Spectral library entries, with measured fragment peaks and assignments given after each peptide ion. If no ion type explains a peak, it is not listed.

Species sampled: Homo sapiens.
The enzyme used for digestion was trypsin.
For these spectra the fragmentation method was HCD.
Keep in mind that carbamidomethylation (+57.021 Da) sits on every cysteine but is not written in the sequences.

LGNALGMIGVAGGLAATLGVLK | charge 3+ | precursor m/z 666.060
129.103 6 y1-H2O
147.112 11 y1
260.197 18 y2
341.220 42 internal IGVA
416.287 23 y4
434.290 65 y9-H2O^2
529.371 14 y5
630.419 38 y6
640.313 25 b7-NH3
701.454 62 y7
772.491 100 y8
809.440 7 b9-H2O
810.414 18 b9-NH3
827.439 22 b9
909.488 6 b10-NH3
926.512 19 b10
942.596 18 y10
999.622 41 y11
1070.652 30 y12
1111.589 24 b13
Est. probability: 0.99

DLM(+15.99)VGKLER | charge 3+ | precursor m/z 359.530
175.119 7 y1
186.124 3 internal GK
201.124 75 a2
219.116 12 internal M(+15.99)V-CO
229.118 9 b2
247.112 4 internal M(+15.99)V
273.175 3 y4^2
283.494 2 y7^3
301.685 17 y5^2
304.162 6 y2
321.188 9 y8^3
338.198 11 parent-CH4SO^3
351.219 31 y6^2
376.154 4 b3
392.738 25 y7-CH4SO^2
417.246 15 y3
424.737 100 y7^2
449.279 3 y8-CH4SO^2
481.277 9 y8^2
545.342 4 y4
602.362 28 y5
701.433 6 y6
Est. probability: 0.99

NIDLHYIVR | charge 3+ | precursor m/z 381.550
110.072 39 imm(H)
136.076 31 imm(Y)
158.093 1 y1-NH3
175.120 24 y1
200.140 73 a2
201.124 16 internal ID-CO
211.110 2 b2-NH3
223.156 5 internal LH-CO
228.136 7 b2
229.119 1 internal ID
249.161 9 internal YI-CO
251.151 19 internal LH
257.162 6 y2-NH3
273.136 4 internal HY-CO
274.188 61 y2
275.672 2 y4^2
277.156 2 internal YI
301.131 6 internal HY
344.202 35 y5^2
366.179 19 internal DLH
387.273 53 y3
400.743 12 y6^2
414.217 4 internal LHY
458.258 29 y7^2
514.801 5 y8^2
529.244 5 internal DLHY
550.337 100 y4
687.398 21 y5
Est. probability: 0.99

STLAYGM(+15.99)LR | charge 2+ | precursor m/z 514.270
136.076 15 imm(Y)
157.133 12 internal LA-CO
158.093 2 y1-NH3
161.092 17 a2
171.076 15 b2-H2O
175.119 17 y1
185.129 8 internal LA
187.144 15 internal TL-CO
189.087 26 b2
197.128 2 internal TL-H2O
215.139 6 internal TL
284.160 52 b3-H2O
288.203 6 y2
302.171 17 b3
328.162 2 y5^2
345.214 2 a4
355.196 3 b4-H2O
373.206 8 b4
428.260 27 y4-CH4SO
435.236 2 y3
492.259 45 y4
591.323 64 y5-CH4SO
655.322 93 y5
662.361 79 y6-CH4SO
726.358 100 y6
775.442 40 y7-CH4SO
839.443 34 y7
Est. probability: 0.90

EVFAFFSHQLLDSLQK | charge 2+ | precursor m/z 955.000
101.071 26 imm(Q)
102.055 16 a1
110.071 22 imm(H)
120.081 100 imm(F)
129.102 59 y1-H2O
130.086 21 y1-NH3
147.112 39 y1
201.122 99 a2
219.112 12 internal FA
229.118 47 b2
257.160 24 y2-H2O
258.144 38 y2-NH3
275.171 21 y2
358.175 21 b3-H2O
371.226 12 y3-NH3
376.185 27 b3
429.213 14 b4-H2O
447.221 24 b4
475.285 31 y4
590.314 23 y5
703.392 15 y6
816.468 14 y7
946.476 15 parent-NH3^2
1081.588 14 y9
1168.633 28 y10
1206.595 18 b10
1315.709 25 y11
1462.740 13 y12
Est. probability: 0.99

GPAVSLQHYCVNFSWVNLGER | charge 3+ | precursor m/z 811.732
101.071 25 imm(Q)
110.071 35 imm(H)
120.081 100 imm(F)
127.086 51 a2
136.075 38 imm(Y)
141.102 9 internal PA-CO
143.118 16 internal AV-CO
155.081 92 b2
159.091 58 imm(W)
169.097 18 internal PA
171.112 14 internal AV
173.128 14 internal SL-CO
175.119 46 y1
198.123 18 a3
201.123 12 internal SL
226.118 100 b3
297.192 57 a4
325.185 20 b4
361.182 29 y3
466.241 10 internal SLQH
474.266 12 y4
557.263 9 b10^2
588.309 67 y5
687.378 84 y6
737.340 10 b13^2
790.415 9 b8
873.457 62 y7
890.922 15 y14^2
945.927 12 y15-H2O^2
960.487 71 y8
1046.480 13 y17-NH3^2
1055.006 26 y17^2
1104.522 16 y18^2
1107.560 35 y9
1113.500 13 b10
1140.042 12 y19^2
1212.565 9 b11
1221.599 33 y10
1320.651 8 y11
1326.602 10 b12
1480.710 15 y12
1643.735 10 y13
Est. probability: 0.99